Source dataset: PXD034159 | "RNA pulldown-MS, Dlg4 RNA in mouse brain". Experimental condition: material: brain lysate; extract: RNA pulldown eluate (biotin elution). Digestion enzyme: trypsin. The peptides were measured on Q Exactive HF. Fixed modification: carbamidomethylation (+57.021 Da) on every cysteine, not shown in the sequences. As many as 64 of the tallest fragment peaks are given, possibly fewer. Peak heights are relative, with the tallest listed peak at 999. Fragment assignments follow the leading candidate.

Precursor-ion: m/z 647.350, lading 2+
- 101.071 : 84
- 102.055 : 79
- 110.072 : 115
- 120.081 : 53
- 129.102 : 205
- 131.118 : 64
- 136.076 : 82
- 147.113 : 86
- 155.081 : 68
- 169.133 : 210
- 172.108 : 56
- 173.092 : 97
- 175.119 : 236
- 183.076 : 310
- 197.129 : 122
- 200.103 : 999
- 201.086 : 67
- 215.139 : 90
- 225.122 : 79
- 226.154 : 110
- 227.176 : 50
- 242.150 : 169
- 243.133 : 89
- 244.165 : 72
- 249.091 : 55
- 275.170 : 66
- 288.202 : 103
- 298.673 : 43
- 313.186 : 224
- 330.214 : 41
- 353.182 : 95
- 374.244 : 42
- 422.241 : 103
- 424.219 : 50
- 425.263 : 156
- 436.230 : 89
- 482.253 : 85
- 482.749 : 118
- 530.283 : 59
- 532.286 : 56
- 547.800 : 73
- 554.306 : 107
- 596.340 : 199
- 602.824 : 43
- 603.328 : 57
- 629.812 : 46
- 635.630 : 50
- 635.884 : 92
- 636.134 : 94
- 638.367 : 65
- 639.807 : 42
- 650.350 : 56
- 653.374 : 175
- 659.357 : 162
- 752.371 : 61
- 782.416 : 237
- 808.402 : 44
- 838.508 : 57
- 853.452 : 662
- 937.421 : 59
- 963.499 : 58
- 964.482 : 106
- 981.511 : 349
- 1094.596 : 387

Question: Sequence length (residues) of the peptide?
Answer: It has 11 residues.

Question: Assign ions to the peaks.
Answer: y1 +R at 175.119, y2 +L at 288.202, y3 +H at 425.263, y4 +E at 554.306, y5 +V at 653.374, y6 +E at 782.416, y7 +A at 853.452, y8 +Q at 981.511, y9 +L at 1094.596, y9²⁺ at 547.800, b2 +AQ at 200.103, b3 +L at 313.186, y8-H2O at 963.499, y8-NH3 at 964.482, y8-H2O²⁺ at 482.253, y8-NH3²⁺ at 482.749, y10-H2O²⁺ at 602.824, b2-NH3 at 183.076, b4-NH3 at 424.219, a2 at 172.108, internal AE-CO at 173.092, internal AE at 201.086, internal QL at 242.150, imm. Q at 101.071, imm. E at 102.055, imm. H at 110.072, y10-H2O²⁺+i at 603.328

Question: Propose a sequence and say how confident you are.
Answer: AQLQAEVEHLR
How sure: 99%

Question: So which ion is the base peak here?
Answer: m/z 200.103 represents b2, namely the first 2 residues (AQ), charge 1+.